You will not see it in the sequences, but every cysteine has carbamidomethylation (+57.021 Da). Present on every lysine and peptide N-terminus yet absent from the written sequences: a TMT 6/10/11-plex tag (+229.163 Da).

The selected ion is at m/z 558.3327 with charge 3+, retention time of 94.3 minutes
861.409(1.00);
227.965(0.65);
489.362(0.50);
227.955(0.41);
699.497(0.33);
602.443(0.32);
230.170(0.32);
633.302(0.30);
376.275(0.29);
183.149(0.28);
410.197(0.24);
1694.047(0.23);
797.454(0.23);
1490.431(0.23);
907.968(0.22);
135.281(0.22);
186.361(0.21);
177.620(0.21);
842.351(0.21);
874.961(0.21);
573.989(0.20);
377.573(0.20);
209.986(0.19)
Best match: CGWLDIPLLK (very high)
Modifications: only the fixed ones
Formula: C73[13C]8H131N15[15N]2O18S
Calculated monoisotopic mass: 1671.9788 Da
Matched intensity: 43%
Bonds covered: 6 of 9
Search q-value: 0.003
Measured neutral mass: 1671.976 Da
Interpreted peaks:
ion	m/z
tag ion	230.17
y1	376.28
y2	489.36
y3	602.44
b3	633.30
y4	699.50
b5	861.41

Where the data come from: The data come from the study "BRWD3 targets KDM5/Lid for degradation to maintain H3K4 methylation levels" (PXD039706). The origin of the sample is Drosophila melanogaster. Proteins were digested with trypsin. Fragmentation was carried out by HCD, with Orbitrap Fusion as the instrument.